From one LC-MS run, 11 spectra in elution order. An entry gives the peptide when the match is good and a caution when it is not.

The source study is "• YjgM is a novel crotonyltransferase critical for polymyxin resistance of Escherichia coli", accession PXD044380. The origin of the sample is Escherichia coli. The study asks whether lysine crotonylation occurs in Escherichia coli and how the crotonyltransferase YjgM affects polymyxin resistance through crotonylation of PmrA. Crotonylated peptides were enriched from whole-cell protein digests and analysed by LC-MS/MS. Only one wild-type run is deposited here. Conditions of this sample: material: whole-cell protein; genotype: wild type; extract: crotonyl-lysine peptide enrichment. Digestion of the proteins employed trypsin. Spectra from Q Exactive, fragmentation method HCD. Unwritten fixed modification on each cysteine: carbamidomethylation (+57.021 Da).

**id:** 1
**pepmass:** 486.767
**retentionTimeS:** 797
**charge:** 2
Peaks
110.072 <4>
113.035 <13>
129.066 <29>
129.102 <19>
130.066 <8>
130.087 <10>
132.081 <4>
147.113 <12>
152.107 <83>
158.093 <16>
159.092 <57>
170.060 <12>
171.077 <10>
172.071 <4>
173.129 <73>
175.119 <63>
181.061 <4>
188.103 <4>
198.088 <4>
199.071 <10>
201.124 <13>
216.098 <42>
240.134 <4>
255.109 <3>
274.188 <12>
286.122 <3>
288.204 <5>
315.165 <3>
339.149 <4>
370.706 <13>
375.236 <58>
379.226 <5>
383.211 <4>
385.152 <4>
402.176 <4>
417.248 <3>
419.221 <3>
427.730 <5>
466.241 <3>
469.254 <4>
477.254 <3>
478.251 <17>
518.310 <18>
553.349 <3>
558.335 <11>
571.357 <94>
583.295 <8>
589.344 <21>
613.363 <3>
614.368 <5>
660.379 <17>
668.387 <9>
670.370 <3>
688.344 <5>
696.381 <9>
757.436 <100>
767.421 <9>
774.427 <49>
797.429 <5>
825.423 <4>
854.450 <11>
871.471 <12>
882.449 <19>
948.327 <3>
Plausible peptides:
  TNWK[+68.0262]TVR | 0.90
Monoisotopic mass: 971.5189 Da
Assigned peaks: [(158.093, "y1-NH3"), (159.092, "immonium W"), (173.129, "int. TV-CO"), (175.119, "y1"), (188.103, "a2"), (198.088, "b2-H2O"), (199.071, "b2-NH3"), (201.124, "int. TV"), (216.098, "b2"), (274.188, "y2"), (370.706, "y5-NH3(2+)"), (375.236, "y3"), (379.226, "y5(2+)"), (383.211, "int. WK[+68.0262]"), (385.152, "b3-NH3"), (402.176, "b3"), (427.730, "y6-NH3(2+)"), (478.251, "p-NH3(2+)"), (553.349, "y4-H2O"), (571.357, "y4"), (757.436, "y5"), (854.450, "y6-NH3"), (871.471, "y6")]

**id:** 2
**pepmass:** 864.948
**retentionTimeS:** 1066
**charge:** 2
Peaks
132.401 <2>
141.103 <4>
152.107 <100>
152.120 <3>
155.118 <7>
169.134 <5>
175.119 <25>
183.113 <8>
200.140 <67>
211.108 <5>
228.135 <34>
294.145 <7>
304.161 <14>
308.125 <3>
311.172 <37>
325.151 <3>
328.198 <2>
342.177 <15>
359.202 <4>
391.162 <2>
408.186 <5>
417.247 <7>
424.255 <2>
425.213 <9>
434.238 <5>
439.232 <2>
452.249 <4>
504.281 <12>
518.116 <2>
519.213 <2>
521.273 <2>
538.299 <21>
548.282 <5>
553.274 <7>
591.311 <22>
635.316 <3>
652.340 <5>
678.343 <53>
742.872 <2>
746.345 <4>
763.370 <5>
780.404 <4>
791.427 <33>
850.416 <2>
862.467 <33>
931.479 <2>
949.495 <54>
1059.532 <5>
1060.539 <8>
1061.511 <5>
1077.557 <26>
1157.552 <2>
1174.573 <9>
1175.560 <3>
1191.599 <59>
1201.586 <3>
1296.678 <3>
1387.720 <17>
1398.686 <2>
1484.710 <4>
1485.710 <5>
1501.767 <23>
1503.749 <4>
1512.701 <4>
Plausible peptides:
  NINK[+68.0262]NQSALSSSIER | 0.90
Monoisotopic mass: 1727.8802 Da
Assigned peaks: [(175.119, "y1"), (200.140, "a2"), (211.108, "b2-NH3"), (228.135, "b2"), (304.161, "y2"), (311.172, "int. NK[+68.0262]"), (325.151, "b3-NH3"), (342.177, "b3"), (417.247, "y3"), (424.255, "int. INK[+68.0262]"), (425.213, "b7-H2O(2+)"), (439.232, "int. K[+68.0262]NQ"), (504.281, "y4"), (521.273, "b4-NH3"), (538.299, "b4"), (553.274, "int. NK[+68.0262]NQ"), (591.311, "y5"), (635.316, "b5-NH3"), (652.340, "b5"), (678.343, "y6"), (742.872, "y13-NH3(2+)"), (763.370, "b6-NH3"), (780.404, "b6"), (791.427, "y7"), (862.467, "y8"), (931.479, "y9-H2O"), (949.495, "y9"), (1077.557, "y10"), (1174.573, "y11-NH3"), (1191.599, "y11"), (1387.720, "y12"), (1501.767, "y13")]

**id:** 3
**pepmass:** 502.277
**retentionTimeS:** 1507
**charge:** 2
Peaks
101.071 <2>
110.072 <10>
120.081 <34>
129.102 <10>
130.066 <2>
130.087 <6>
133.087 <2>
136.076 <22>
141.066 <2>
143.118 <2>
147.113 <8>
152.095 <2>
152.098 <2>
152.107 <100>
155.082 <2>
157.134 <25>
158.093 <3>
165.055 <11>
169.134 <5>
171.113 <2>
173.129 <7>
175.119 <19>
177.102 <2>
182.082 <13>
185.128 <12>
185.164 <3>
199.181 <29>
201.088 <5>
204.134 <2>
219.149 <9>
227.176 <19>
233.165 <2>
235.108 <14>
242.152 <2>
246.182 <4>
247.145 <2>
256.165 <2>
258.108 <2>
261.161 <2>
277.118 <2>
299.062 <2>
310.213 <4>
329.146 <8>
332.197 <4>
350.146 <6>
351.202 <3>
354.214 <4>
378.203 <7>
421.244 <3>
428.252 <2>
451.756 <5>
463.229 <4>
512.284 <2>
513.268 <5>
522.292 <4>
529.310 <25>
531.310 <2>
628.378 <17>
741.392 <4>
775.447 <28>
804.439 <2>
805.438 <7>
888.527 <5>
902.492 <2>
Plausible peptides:
  AIAEQLK[+68.0262]Y | 0.75
  something unlisted | 0.25
Assigned peaks: [(101.071, "immonium Q"), (136.076, "immonium Y"), (157.134, "a2"), (182.082, "y1"), (185.128, "b2"), (256.165, "b3"), (378.203, "y2"), (513.268, "b5")]

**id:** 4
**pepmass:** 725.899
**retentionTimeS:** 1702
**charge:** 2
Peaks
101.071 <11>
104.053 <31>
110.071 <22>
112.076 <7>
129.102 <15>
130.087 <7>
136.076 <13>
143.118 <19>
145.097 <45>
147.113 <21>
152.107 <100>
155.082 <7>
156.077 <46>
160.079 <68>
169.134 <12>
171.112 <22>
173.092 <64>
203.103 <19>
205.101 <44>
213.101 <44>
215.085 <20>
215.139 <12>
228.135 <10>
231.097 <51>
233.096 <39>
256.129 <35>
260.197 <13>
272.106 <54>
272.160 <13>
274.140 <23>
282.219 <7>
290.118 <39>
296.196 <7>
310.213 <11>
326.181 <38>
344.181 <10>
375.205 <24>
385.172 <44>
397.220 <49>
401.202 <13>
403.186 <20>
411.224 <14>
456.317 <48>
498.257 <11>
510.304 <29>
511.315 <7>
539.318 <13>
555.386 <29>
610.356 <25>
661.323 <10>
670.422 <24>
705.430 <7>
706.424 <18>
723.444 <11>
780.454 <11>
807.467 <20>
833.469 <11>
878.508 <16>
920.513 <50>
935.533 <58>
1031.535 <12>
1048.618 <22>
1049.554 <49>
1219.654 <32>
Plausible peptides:
  TATELGATK[+68.0262]IALGH | 0.90
Monoisotopic mass: 1449.7827 Da
Assigned peaks: [(110.071, "immonium H"), (145.097, "a2"), (155.082, "b2-H2O"), (156.077, "y1"), (173.092, "b2"), (213.101, "y2"), (256.129, "b3-H2O"), (274.140, "b3"), (326.181, "y3"), (344.181, "int. TEL"), (385.172, "b4-H2O"), (397.220, "y4"), (401.202, "int. TELG"), (403.186, "b4"), (498.257, "b5-H2O"), (510.304, "y5"), (706.424, "y6"), (807.467, "y7"), (878.508, "y8"), (935.533, "y9"), (1048.618, "y10")]

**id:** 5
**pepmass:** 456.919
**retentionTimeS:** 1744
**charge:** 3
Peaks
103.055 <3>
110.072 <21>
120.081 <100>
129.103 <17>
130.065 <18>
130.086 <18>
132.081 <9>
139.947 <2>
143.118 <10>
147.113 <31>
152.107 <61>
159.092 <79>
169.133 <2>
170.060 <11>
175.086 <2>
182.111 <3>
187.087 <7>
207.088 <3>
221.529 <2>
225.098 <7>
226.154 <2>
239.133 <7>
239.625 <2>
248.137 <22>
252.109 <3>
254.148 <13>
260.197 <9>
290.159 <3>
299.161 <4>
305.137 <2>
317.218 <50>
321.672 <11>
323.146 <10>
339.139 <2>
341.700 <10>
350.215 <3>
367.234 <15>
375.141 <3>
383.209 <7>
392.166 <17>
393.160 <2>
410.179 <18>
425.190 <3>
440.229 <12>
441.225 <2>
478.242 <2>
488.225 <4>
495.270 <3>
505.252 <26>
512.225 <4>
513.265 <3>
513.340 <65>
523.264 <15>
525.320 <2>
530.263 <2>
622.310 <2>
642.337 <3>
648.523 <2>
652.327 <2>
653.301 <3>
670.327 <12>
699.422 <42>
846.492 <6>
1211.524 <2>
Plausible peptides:
  ANHSLFWK[+68.0262]GLK | 0.90
Monoisotopic mass: 1367.7350 Da
Assigned peaks: [(110.072, "immonium H"), (120.081, "immonium F"), (129.103, "y1-H2O"), (130.086, "y1-NH3"), (147.113, "y1"), (159.092, "immonium W"), (207.088, "int. HS-H2O"), (225.098, "int. HS"), (226.154, "int. K[+68.0262]G-CO"), (252.109, "int. NH"), (254.148, "int. K[+68.0262]G"), (260.197, "y2"), (305.137, "b3-H2O"), (317.218, "y3"), (323.146, "b3"), (339.139, "int. NHS"), (341.700, "y5-NH3(2+)"), (350.215, "y5(2+)"), (367.234, "int. K[+68.0262]GL"), (383.209, "int. WK[+68.0262]"), (392.166, "b4-H2O"), (410.179, "b4"), (440.229, "int. WK[+68.0262]G"), (495.270, "a5"), (505.252, "b5-H2O"), (513.340, "y4"), (523.264, "b5"), (642.337, "a6"), (652.327, "b6-H2O"), (653.301, "b6-NH3"), (670.327, "b6"), (699.422, "y5"), (846.492, "y6")]

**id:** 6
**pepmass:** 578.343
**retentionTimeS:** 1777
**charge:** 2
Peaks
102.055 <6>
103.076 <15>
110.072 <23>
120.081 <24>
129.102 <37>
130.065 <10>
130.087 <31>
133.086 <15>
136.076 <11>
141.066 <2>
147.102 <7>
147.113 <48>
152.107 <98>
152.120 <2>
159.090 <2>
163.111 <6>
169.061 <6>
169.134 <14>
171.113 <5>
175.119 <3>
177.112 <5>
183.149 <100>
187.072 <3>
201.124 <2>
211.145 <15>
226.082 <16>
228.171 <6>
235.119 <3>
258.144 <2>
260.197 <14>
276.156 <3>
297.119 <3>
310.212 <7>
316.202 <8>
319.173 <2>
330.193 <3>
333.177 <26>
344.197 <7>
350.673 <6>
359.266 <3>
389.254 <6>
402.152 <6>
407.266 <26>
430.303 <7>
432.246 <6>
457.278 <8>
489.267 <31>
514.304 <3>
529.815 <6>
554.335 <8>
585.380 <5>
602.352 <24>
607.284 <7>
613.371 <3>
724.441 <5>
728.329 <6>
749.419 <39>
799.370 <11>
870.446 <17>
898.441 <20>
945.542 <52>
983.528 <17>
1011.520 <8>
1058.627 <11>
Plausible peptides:
  PIK[+68.0262]FLGVGEK | 0.90
Monoisotopic mass: 1154.6699 Da
Assigned peaks: [(102.055, "immonium E"), (120.081, "immonium F"), (129.102, "y1-H2O"), (130.087, "y1-NH3"), (147.113, "y1"), (169.061, "int. GE-H2O"), (171.113, "int. LG"), (183.149, "a2"), (187.072, "int. GE"), (211.145, "b2"), (258.144, "y2-H2O"), (276.156, "y2"), (310.212, "int. IK[+68.0262]"), (316.202, "int. K[+68.0262]F-CO"), (333.177, "y3"), (344.197, "int. K[+68.0262]F"), (389.254, "b3-H2O"), (407.266, "b3"), (432.246, "y4"), (457.278, "int. IK[+68.0262]F"), (489.267, "y5"), (514.304, "int. K[+68.0262]FLG"), (529.815, "y9(2+)"), (554.335, "b4"), (602.352, "y6"), (724.441, "b6"), (749.419, "y7"), (945.542, "y8"), (1058.627, "y9")]

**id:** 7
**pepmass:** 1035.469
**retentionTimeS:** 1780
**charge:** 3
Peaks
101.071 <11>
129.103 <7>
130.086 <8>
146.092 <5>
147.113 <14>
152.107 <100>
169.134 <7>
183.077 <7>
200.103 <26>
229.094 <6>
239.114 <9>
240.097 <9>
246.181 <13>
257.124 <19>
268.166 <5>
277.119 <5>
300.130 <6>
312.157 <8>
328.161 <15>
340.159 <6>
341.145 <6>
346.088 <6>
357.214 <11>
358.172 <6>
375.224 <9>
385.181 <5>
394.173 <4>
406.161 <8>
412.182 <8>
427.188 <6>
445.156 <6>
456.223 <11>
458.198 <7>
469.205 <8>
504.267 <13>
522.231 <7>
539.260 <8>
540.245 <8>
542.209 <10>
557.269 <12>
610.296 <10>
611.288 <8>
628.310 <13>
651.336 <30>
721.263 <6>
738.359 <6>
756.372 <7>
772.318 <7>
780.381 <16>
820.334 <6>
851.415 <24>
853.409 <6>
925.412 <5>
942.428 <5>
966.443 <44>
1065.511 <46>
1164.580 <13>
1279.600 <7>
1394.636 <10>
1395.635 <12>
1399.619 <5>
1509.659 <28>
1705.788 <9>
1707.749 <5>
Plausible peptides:
  AQQQTAGADASANNAK[+68.0262]DDDVVDAEFEEVK | 0.90
Monoisotopic mass: 3103.3854 Da
Assigned peaks: [(101.071, "immonium Q"), (129.103, "y1-H2O"), (130.086, "y1-NH3"), (147.113, "y1"), (183.077, "b2-NH3"), (200.103, "b2"), (229.094, "int. NN"), (246.181, "y2"), (257.124, "int. QQ"), (268.166, "int. AK[+68.0262]"), (277.119, "int. EF"), (300.130, "int. ANN"), (312.157, "int. K[+68.0262]D"), (328.161, "b3"), (340.159, "int. QQT-H2O"), (346.088, "int. DDD"), (357.214, "y3-H2O"), (358.172, "int. QQT"), (375.224, "y3"), (385.181, "int. QQQ"), (406.161, "int. EFE"), (445.156, "int. DDDV"), (456.223, "b4"), (504.267, "y4"), (539.260, "b5-H2O"), (540.245, "b5-NH3"), (542.209, "int. K[+68.0262]DDD"), (557.269, "b5"), (610.296, "b6-H2O"), (628.310, "b6"), (651.336, "y5"), (738.359, "b8-H2O"), (756.372, "b8"), (780.381, "y6"), (851.415, "y7"), (925.412, "b10-NH3"), (942.428, "b10"), (966.443, "y8"), (1065.511, "y9"), (1164.580, "y10"), (1279.600, "y11"), (1394.636, "y12"), (1395.635, "y12 isotope"), (1399.619, "b15"), (1509.659, "y13"), (1705.788, "y14")]

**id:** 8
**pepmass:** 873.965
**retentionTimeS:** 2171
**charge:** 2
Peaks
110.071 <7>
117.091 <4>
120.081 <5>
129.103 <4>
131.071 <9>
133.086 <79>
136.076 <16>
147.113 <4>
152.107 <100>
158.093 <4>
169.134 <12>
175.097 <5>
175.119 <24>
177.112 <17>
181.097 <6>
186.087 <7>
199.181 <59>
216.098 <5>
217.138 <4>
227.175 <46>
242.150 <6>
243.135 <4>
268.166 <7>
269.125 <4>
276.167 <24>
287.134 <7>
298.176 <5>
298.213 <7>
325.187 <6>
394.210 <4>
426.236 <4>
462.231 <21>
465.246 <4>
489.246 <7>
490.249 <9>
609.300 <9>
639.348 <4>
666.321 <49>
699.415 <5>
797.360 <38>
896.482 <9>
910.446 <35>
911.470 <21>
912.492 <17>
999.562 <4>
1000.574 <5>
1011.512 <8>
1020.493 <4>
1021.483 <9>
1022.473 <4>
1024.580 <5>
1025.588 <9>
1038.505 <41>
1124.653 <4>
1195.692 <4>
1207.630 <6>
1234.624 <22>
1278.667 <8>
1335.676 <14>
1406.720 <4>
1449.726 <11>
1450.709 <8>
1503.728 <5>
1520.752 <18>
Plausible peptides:
  LIANTK[+68.0262]QLMGFGETR | 0.90
Monoisotopic mass: 1745.9134 Da
Assigned peaks: [(120.081, "immonium F"), (158.093, "y1-NH3"), (175.119, "y1"), (186.087, "int. AN"), (199.181, "a2"), (216.098, "int. NT"), (227.175, "b2"), (242.150, "int. QL"), (269.125, "int. ANT-H2O"), (276.167, "y2"), (287.134, "int. ANT"), (298.176, "int. TK[+68.0262]"), (298.213, "b3"), (325.187, "int. K[+68.0262]Q"), (426.236, "int. TK[+68.0262]Q"), (462.231, "y4"), (609.300, "y5"), (666.321, "y6"), (797.360, "y7"), (910.446, "y8"), (1020.493, "y9-H2O"), (1021.483, "y9-NH3"), (1038.505, "y9"), (1234.624, "y10"), (1335.676, "y11"), (1449.726, "y12"), (1503.728, "y13-NH3"), (1520.752, "y13")]

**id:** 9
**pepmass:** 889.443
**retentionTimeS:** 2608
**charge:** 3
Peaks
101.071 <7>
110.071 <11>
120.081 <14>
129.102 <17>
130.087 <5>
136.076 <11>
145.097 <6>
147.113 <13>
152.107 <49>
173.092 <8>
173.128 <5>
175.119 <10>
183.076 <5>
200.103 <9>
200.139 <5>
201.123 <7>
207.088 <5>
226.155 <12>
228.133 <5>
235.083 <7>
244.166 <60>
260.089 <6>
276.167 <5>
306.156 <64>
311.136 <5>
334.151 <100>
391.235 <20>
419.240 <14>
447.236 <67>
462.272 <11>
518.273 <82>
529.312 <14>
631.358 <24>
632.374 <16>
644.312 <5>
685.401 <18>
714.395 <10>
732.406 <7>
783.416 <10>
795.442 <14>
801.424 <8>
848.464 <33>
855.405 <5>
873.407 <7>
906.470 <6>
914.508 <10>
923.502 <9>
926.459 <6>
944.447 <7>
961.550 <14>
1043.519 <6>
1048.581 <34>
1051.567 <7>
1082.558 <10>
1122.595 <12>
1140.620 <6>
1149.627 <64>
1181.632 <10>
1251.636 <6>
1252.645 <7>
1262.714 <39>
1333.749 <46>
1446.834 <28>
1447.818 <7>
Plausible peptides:
  TAGN[+0.9840]GQFK[+68.0262]AVGDSLEAQQYGIAFPK | 0.35
  something unlisted | 0.65
Assigned peaks: [(101.071, "immonium Q"), (120.081, "immonium F"), (129.102, "y1-H2O"), (130.087, "y1-NH3"), (136.076, "immonium Y"), (145.097, "a2"), (147.113, "y1"), (173.092, "b2"), (226.155, "y2-H2O"), (228.133, "int. AVG"), (244.166, "y2"), (260.089, "int. GDS"), (391.235, "y3"), (462.272, "y4"), (632.374, "y6"), (795.442, "y7"), (855.405, "b8-H2O"), (873.407, "b8"), (906.470, "y8-NH3"), (923.502, "y8"), (944.447, "b9"), (1043.519, "b10"), (1051.567, "y9"), (1122.595, "y10"), (1251.636, "y11"), (1252.645, "y11 isotope")]

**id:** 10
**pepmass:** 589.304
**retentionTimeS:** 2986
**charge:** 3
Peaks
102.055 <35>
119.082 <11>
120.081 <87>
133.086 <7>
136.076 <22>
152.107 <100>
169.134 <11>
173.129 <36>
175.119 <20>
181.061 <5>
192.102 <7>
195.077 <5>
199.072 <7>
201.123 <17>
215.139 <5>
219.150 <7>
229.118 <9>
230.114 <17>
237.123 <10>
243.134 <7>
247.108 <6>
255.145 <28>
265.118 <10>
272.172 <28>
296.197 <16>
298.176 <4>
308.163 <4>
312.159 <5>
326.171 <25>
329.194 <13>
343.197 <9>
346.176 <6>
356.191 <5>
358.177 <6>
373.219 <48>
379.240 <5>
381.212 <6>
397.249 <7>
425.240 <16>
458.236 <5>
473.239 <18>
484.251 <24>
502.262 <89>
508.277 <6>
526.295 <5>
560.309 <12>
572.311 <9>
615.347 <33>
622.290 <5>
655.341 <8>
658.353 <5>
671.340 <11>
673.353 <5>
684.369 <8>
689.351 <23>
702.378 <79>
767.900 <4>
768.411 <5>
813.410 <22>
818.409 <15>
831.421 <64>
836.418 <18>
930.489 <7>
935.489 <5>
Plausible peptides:
  YTVK[+68.0262]EFVESLETPR | 0.90
Monoisotopic mass: 1764.8934 Da
Assigned peaks: [(102.055, "immonium E"), (120.081, "immonium F"), (136.076, "immonium Y"), (173.129, "int. TV-CO"), (175.119, "y1"), (201.123, "int. TV"), (215.139, "int. LE-CO"), (229.118, "int. VE"), (237.123, "a2"), (243.134, "int. LE"), (247.108, "b2-H2O"), (255.145, "y2-NH3"), (265.118, "b2"), (272.172, "y2"), (296.197, "int. VK[+68.0262]"), (298.176, "int. K[+68.0262]E-CO"), (308.163, "int. K[+68.0262]E-H2O"), (326.171, "int. K[+68.0262]E"), (346.176, "b3-H2O"), (356.191, "y3-NH3"), (373.219, "y3"), (425.240, "int. VK[+68.0262]E"), (473.239, "int. K[+68.0262]EF"), (484.251, "y4-H2O"), (502.262, "y4"), (560.309, "b4"), (572.311, "int. VK[+68.0262]EF"), (615.347, "y5"), (671.340, "b5-H2O"), (684.369, "y6-H2O"), (689.351, "b5"), (702.378, "y6"), (813.410, "y7-H2O"), (818.409, "b6-H2O"), (831.421, "y7"), (836.418, "b6"), (930.489, "y8"), (935.489, "b7")]

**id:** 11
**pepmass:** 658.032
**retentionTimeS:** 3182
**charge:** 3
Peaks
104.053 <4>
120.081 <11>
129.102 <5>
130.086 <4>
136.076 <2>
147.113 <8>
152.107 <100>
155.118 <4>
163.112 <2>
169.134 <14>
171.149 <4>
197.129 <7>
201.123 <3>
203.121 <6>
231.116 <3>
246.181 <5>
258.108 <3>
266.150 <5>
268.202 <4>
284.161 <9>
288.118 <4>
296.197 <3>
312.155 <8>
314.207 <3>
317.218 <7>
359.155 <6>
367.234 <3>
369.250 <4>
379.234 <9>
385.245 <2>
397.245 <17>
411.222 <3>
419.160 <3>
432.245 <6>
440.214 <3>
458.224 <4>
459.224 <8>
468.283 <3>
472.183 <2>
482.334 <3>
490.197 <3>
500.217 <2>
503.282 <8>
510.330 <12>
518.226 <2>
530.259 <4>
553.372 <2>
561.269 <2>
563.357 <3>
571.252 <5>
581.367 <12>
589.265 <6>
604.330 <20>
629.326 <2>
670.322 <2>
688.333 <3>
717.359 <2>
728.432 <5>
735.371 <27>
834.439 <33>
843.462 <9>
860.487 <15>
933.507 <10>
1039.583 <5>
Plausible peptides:
  PVSLIAFDK[+68.0262]VVMTADAVK | 0.90
Monoisotopic mass: 1971.0751 Da
Assigned peaks: [(104.053, "immonium M"), (120.081, "immonium F"), (129.102, "y1-H2O"), (130.086, "y1-NH3"), (147.113, "y1"), (169.134, "a2"), (197.129, "b2"), (201.123, "int. SL"), (203.121, "int. VM-CO"), (231.116, "int. VM"), (246.181, "y2"), (258.108, "int. ADA"), (266.150, "b3-H2O"), (268.202, "int. K[+68.0262]V-CO"), (284.161, "b3"), (288.118, "int. TAD"), (296.197, "int. K[+68.0262]V"), (312.155, "int. DK[+68.0262]"), (314.207, "int. SLI"), (317.218, "y3"), (359.155, "int. TADA"), (369.250, "a4"), (379.234, "b4-H2O"), (385.245, "int. SLIA"), (397.245, "b4"), (411.222, "int. DK[+68.0262]V"), (419.160, "int. MTAD"), (432.245, "y4"), (459.224, "int. FDK[+68.0262]"), (482.334, "a5"), (503.282, "y5"), (510.330, "b5"), (530.259, "int. AFDK[+68.0262]"), (553.372, "a6"), (563.357, "b6-H2O"), (581.367, "b6"), (604.330, "y6"), (717.359, "y7-H2O"), (728.432, "b7"), (735.371, "y7"), (834.439, "y8"), (843.462, "b8"), (933.507, "y9"), (1039.583, "b9")]